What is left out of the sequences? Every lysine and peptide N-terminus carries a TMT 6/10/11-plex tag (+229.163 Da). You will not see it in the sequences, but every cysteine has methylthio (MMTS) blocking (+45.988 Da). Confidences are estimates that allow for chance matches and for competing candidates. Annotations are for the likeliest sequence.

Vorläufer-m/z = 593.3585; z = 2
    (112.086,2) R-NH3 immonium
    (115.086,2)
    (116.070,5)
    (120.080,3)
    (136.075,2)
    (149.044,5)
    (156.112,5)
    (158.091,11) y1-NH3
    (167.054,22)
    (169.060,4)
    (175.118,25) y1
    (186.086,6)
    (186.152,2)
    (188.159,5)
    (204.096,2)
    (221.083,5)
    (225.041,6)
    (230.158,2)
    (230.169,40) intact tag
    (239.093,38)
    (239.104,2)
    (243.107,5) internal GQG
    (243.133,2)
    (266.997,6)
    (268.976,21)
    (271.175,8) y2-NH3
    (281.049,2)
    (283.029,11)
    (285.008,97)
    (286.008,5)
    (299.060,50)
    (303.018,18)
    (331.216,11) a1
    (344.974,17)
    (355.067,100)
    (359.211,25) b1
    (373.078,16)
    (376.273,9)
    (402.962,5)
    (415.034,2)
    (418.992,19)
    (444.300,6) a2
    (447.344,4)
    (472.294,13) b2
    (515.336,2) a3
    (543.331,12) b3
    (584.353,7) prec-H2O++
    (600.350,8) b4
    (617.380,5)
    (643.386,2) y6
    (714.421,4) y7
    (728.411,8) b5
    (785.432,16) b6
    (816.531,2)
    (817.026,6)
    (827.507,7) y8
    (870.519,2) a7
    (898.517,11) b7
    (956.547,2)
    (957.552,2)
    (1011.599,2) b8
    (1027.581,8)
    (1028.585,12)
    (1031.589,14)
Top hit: ELAGQGLLR
Confidence: high, 99%
Modifications: only the fixed ones
Formula: C49[13C]4H93N14[15N]O15
Monoisotopic mass: 1184.7080 Da
Error: -4.7 ppm
Intensity explained: 29%
Bond coverage: 8 of 8
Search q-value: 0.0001
Observed mass: 1184.702 Da
Order not fixed by the main ion series: none

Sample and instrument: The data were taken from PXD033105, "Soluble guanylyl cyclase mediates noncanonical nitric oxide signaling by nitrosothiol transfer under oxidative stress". The study covers Mus musculus and Rattus norvegicus. Peptides were produced with trypsin as the protease. MS/MS acquired on Q Exactive HF.